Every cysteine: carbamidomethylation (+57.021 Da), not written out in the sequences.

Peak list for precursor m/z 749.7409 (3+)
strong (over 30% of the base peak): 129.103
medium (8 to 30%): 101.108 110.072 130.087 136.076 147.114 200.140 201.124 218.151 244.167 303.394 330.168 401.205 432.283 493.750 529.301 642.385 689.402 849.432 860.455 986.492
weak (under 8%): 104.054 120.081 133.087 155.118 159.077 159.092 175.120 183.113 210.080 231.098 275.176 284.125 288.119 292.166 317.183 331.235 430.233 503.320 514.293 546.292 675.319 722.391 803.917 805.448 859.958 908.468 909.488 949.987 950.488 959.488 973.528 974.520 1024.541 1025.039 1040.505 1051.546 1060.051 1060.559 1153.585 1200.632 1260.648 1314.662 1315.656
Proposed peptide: KATEVIYKNTLHCWATIAK (0.99)
Modified residues: only the fixed ones
Calculated monoisotopic mass: 2246.1882 Da
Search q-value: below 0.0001
From protein: ADP,ATP carrier protein (sesB, Q26365)
Assigned peaks: a(1) = 101.108, Imm-H = 110.072, y(1)-H2O = 129.103, y(1)-NH3 = 130.087, Imm-Y = 136.076, y(1) = 147.114, Imm-W = 159.092, b(2)-NH3 = 183.113, b(2) = 200.140, y(2)-NH3 = 201.124, y(2) = 218.151, int(TE) = 231.098, int(YK) = 292.166, int(TEV) = 330.168, y(3) = 331.235, int(ATEV) = 401.205, b(4) = 430.233, y(4) = 432.283, y(8)^2 = 493.750, y(5) = 503.320, b(5) = 529.301, b(6) = 642.385, y(6) = 689.402, b(7) = 805.448, y(7) = 849.432, y(14)^2 = 859.958, b(15)^2 = 908.468, y(15)^2 = 909.488, b(16)-H2O^2 = 949.987, b(16)-NH3^2 = 950.488, y(8) = 986.492, y(17)^2 = 1024.541, y(17)^2 isotope = 1025.039, y(18)-NH3^2 = 1051.546, y(18)^2 = 1060.051, y(18)^2 isotope = 1060.559, y(10) = 1200.632, y(11) = 1314.662, y(11) isotope = 1315.656

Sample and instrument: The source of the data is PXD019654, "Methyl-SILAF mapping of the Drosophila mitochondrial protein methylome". The sample derives from Drosophila melanogaster. Larvae grown on holidic food with light or isotope-labelled serine; total larval proteins reduced, alkylated, trypsin-digested, desalted on C18; LC-MS/MS on Q Exactive HF. Proteins were digested with trypsin. The spectra were recorded with HCD fragmentation.